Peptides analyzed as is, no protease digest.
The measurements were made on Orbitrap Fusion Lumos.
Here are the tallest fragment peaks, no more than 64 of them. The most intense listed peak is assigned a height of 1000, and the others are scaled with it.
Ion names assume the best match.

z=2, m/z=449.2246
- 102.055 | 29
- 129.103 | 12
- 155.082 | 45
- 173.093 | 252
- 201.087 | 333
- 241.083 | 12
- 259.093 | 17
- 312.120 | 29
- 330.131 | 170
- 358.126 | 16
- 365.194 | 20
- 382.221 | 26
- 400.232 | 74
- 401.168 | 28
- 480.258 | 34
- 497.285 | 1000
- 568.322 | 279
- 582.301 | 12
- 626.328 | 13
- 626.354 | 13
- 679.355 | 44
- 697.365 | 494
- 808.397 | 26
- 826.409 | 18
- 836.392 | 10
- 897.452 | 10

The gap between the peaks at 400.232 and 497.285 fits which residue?
The step is 97.053; proline (P) has residue mass 97.053 and matches it.

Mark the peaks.
400.232 y4, 497.285 y5, 568.322 y6, 697.365 y7, 826.409 y8, 201.087 b2, 330.131 b3, 401.168 b4, 382.221 y4-H2O, 480.258 y5-NH3, 679.355 y7-H2O, 808.397 y8-H2O, 312.120 b3-H2O, 173.093 a2, 155.082 internal-PG, 241.083 internal-EE-H2O, 259.093 internal-EE, 102.055 imm. E

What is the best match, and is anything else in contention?
AEEAPGARP [very strong]